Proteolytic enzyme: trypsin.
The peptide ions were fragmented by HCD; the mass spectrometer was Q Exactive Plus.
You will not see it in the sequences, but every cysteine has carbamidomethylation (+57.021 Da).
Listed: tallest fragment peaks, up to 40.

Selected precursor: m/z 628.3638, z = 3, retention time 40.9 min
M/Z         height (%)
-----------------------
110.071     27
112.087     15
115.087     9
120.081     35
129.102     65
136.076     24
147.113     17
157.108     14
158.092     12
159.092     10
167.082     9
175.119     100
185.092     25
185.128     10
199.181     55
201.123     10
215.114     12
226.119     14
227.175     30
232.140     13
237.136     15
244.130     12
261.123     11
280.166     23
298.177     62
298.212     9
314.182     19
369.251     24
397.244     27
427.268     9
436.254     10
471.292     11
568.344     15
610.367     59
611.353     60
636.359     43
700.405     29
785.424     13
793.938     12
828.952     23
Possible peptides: {"ILAADKPYILPDELRR": 0.90}
PTMs: none
Backbone bonds with an ion: 7 of 15
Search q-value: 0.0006
Neutral mass: 1882.070 Da
Explained peaks:
m/z 175.12: y1
m/z 785.42: y6
m/z 636.36: y10++
m/z 700.41: y11++
m/z 828.95: y14++
m/z 227.18: b2
m/z 298.21: b3
m/z 369.25: b4
m/z 157.11: y1-H2O
m/z 158.09: y1-NH3
m/z 298.18: b6-NH3++
m/z 199.18: a2
m/z 185.13: int(LA)
m/z 244.13: int(DK)
m/z 261.12: int(PY)
m/z 112.09: imm R-NH3
m/z 136.08: imm Y